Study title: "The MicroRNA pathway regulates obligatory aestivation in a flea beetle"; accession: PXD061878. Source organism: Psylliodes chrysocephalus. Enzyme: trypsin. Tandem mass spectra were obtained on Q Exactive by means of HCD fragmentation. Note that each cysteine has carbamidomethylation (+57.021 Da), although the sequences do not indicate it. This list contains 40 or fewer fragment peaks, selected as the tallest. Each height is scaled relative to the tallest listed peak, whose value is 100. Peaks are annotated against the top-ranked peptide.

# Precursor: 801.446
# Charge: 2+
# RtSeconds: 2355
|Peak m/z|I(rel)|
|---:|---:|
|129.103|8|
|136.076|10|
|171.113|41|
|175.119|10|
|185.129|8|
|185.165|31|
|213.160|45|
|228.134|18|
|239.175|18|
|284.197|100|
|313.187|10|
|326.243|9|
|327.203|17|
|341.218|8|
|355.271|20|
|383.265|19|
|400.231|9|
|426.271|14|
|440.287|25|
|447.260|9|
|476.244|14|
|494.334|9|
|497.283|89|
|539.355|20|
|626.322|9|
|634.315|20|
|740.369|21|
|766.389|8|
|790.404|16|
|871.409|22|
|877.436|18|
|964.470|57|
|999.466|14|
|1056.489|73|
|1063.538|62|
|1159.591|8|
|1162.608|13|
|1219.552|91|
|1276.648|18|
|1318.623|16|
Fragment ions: 129.103 = y1-H2O, 185.165 = a2, 213.160 = b2, 313.187 = NVV internal, 326.243 = b3, 327.203 = LNV internal, 341.218 = LLN internal, 426.271 = LNVV internal, 440.287 = b4, 476.244 = y4, 539.355 = b5, 634.315 = y6, 790.404 = y8, 877.436 = y9, 964.470 = y10, 1063.538 = y11, 1162.608 = y12, 1276.648 = y13
Peptide call: VLLNVVSSGVSASQNK
Certainty: near certain, 99%
Molecular formula: C68H120N20O24; Calculated monoisotopic mass: 1600.8784 Da; Bond coverage: 9 of 15; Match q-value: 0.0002; Source protein: Neuroglian (PSYICH_LOCUS4251, A0A9P0G7T6); Species: Psylliodes chrysocephalus
Further peaks fit a co-eluting peptide: VALVYGQMNEPPGAR (2+, m/z 801.41): 171.113 = b2, 175.119 = y1, 284.197 = b3, 383.265 = b4, 400.231 = y4, 497.283 = y5, 626.322 = y6, 740.369 = y7, 871.409 = y8, 999.466 = y9, 1056.489 = y10, 1219.552 = y11, 1318.623 = y12